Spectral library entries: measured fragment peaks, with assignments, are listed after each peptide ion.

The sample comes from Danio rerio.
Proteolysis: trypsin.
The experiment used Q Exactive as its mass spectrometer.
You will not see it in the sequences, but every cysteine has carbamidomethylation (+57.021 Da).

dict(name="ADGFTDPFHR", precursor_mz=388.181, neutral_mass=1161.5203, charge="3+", ms2=[(84.045, 9), (84.081, 15), (86.097, 74), (87.056, 4), (88.040, 11, "immonium D"), (101.071, 4), (102.055, 6), (102.092, 5), (110.071, 14, "immonium H"), (115.087, 6), (116.071, 4), (120.081, 92, "immonium F"), (123.117, 11), (129.066, 4), (129.102, 21), (130.086, 10), (136.075, 7), (141.066, 40), (143.118, 5), (144.138, 8), (145.097, 3), (147.113, 18), (152.057, 6), (156.076, 3), (157.133, 4), (158.092, 3, "y1-NH3"), (159.076, 18, "a2"), (171.076, 4), (173.129, 10), (175.119, 42, "y1"), (177.102, 38, "int GF-CO"), (185.165, 8), (187.071, 16, "b2"), (187.108, 6), (189.087, 5, "int TD-CO"), (197.128, 7), (199.180, 5), (201.123, 9), (202.107, 14), (205.097, 8, "int GF"), (215.139, 3), (216.123, 4), (217.081, 9, "int TD"), (217.134, 5), (221.128, 3), (242.150, 5), (244.164, 4), (260.197, 8), (272.171, 5), (274.118, 8), (278.653, 26, "y4++"), (288.203, 4), (295.151, 4, "y2-NH3"), (312.178, 15, "y2"), (345.155, 6), (355.070, 3), (370.244, 6), (371.230, 8), (459.246, 14, "y3"), (493.212, 6), (539.276, 6, "y4-NH3"), (556.298, 100, "y4"), (671.327, 8, "y5"), (772.374, 10, "y6")])
Probability correct: 0.99

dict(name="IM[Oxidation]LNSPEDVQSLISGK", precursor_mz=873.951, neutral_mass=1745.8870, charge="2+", ms2=[(120.081, 19), (129.102, 27, "y1-H2O"), (136.076, 19), (143.082, 20), (147.113, 15, "y1"), (169.097, 9), (169.134, 30), (171.113, 12), (173.128, 7), (175.119, 23), (180.102, 100), (183.149, 15), (197.128, 21, "b2-CH4SO"), (199.108, 13), (199.181, 11), (201.123, 11), (204.135, 11, "y2"), (211.144, 20), (215.139, 9), (227.175, 8), (228.134, 10), (233.131, 7, "a2"), (244.100, 12), (245.129, 13), (258.108, 8), (261.127, 82, "b2"), (268.165, 8), (291.166, 41, "y3"), (315.167, 10, "int LNS"), (329.145, 9), (342.130, 8, "int PED"), (374.211, 19, "b3"), (375.171, 10, "int M[Oxidation]LN"), (404.253, 16, "y4"), (462.201, 8, "int M[Oxidation]LNS"), (488.251, 7, "b4"), (517.333, 7, "y5"), (569.256, 8, "int PEDVQ"), (586.811, 11, "y11++"), (602.801, 27), (604.368, 19, "y6"), (676.384, 14), (732.426, 13, "y7"), (751.373, 9), (790.424, 11), (831.499, 12, "y8"), (856.410, 10), (882.449, 7), (946.519, 9, "y9"), (969.483, 10), (1006.496, 9), (1069.552, 9), (1070.560, 19), (1071.548, 8), (1076.533, 7), (1133.562, 27), (1172.616, 69, "y11"), (1204.595, 55), (1259.648, 31, "y12"), (1356.664, 7, "y13-NH3"), (1373.699, 25, "y13"), (1400.724, 28), (1486.785, 26, "y14"), (1501.751, 8)])
Probability correct: 0.99

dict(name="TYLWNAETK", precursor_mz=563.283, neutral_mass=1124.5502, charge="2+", ms2=[(84.045, 6, "immonium E-H2O"), (84.081, 7, "immonium K-NH3"), (86.097, 33, "immonium L/I"), (87.056, 2, "immonium N"), (101.071, 9), (102.055, 4, "immonium E"), (104.053, 2), (110.071, 3), (120.081, 13), (129.102, 11, "y1-H2O"), (130.086, 4, "y1-NH3"), (136.076, 17, "immonium Y"), (141.065, 1), (141.102, 3), (147.113, 8, "y1"), (157.097, 3), (157.133, 4), (159.077, 2), (159.092, 5, "immonium W"), (171.076, 2), (173.128, 3), (174.092, 2), (175.119, 3), (186.087, 3, "int NA"), (192.101, 4), (193.096, 4), (199.181, 3), (200.139, 8), (201.123, 4), (205.118, 1), (213.087, 2), (215.139, 1), (219.079, 2), (228.134, 7), (230.149, 2, "y2-H2O"), (231.113, 2), (237.123, 100, "a2"), (248.160, 9, "y2"), (249.123, 3), (249.160, 4), (260.196, 2), (265.118, 27, "b2"), (272.176, 3, "int LW-CO"), (284.102, 2), (300.170, 3, "int LW"), (301.129, 4, "int WN"), (315.130, 2, "int NAE"), (359.195, 4, "y3-H2O"), (372.163, 3, "int WNA"), (377.202, 3, "y3"), (414.212, 4, "int LWN"), (416.177, 1, "int NAET"), (448.240, 7, "y4"), (456.186, 2), (484.182, 1), (485.252, 3, "int LWNA"), (501.206, 2, "int WNAE"), (529.298, 2), (545.258, 2, "y5-NH3"), (637.328, 2), (666.354, 2), (731.339, 2), (748.360, 25, "y6"), (861.445, 24, "y7")])
Probability correct: 0.99